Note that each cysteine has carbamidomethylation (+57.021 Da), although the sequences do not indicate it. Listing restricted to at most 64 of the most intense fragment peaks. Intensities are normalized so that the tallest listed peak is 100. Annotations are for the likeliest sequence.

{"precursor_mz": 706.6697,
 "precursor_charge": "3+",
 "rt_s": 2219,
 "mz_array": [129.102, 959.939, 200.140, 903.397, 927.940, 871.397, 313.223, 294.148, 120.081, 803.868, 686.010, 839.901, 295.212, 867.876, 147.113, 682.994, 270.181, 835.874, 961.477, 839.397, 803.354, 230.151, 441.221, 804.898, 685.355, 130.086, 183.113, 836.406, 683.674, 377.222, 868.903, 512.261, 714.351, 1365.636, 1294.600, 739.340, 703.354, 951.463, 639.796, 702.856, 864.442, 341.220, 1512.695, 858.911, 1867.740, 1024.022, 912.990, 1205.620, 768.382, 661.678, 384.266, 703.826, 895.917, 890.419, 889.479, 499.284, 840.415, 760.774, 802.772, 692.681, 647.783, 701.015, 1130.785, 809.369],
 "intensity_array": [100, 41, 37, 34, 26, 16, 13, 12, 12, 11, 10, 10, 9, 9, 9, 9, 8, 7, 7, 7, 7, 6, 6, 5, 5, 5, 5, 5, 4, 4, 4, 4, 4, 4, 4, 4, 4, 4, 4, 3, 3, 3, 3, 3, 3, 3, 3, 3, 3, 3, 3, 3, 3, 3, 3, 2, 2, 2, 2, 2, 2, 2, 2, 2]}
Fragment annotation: y1 (147.113), y2 (294.148), y3 (441.221), y4 (512.261), y12(2+) (739.340), y13(2+) (803.354), y14(2+) (867.876), y15(2+) (903.397), y16(2+) (959.939), y17(3+) (682.994), b2 (200.140), b3 (313.223), b4 (384.266), b9(2+) (499.284), b14(2+) (803.868), b15(2+) (839.397), y1-H2O (129.102), y1-NH3 (130.086), y2-CH4SO (230.151), y3-CH4SO (377.222), y14-CH4SO(2+) (835.874), y15-CH4SO(2+) (871.397), y16-CH4SO(2+) (927.940), b2-NH3 (183.113), b3-H2O (295.212), immonium F (120.081), b15(2+) 13C (839.901)
Best match: AKLAEQAERYEDMAAFM[+15.9949]K [0.99]
Mods: oxidation on M17 | Calculated monoisotopic mass: 2116.9922 Da | Matched intensity: 75% | Bond coverage: 11 of 17 | Protein match: 14-3-3 protein sigma (SFN, P31947) | Organism: Homo sapiens

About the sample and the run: The sample was obtained from Homo sapiens. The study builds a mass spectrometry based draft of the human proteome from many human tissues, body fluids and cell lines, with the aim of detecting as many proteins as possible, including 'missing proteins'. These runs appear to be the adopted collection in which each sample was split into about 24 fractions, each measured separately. The proteins underwent trypsin digestion. Fragmented by HCD.